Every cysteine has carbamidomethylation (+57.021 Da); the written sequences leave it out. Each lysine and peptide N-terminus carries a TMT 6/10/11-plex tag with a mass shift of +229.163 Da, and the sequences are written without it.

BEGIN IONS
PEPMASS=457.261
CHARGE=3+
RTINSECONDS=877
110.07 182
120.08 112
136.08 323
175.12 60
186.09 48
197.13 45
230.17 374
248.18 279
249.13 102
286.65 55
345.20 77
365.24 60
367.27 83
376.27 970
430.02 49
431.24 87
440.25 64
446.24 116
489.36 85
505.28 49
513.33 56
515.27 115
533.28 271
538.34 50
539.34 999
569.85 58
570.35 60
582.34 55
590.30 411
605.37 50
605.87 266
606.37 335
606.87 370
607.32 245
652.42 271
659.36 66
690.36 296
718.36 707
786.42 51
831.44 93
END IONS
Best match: DTSGQLYK
Match probability: 0.99
Modified residues: only the fixed ones
Formula: C55[13C]8H102N12[15N]2O19
Explained intensity: 64%
Cleavages seen: 7 of 7
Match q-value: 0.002
Protein: AAA+ ATPase domain-containing protein (CTHT_0001590, G0RZ38)
Measured neutral mass: 1368.761 Da
Explained peaks:
376.27  y(1)
539.34  y(2)
652.42  y(3)
345.20  b(1)
446.24  b(2)
533.28  b(3)
590.30  b(4)
718.36  b(5)
831.44  b(6)
515.27  b(3)-H2O
505.28  a(3)
690.36  a(5)
186.09  internal GQ
136.08  imm Y
230.17  whole tag

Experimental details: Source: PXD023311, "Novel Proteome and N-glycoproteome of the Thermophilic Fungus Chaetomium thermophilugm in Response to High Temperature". Source organism: Thermochaetoides thermophila. Recorded for this sample: strain: CGMCC 3.17990; material: mycelium; medium: CCM medium; time: 3 days growth; temperature: 30, 50 and 55 °C mixed in one TMT set; fraction: 18. The protease here was trypsin. MS instrument: Q Exactive Plus | fragmentation: HCD.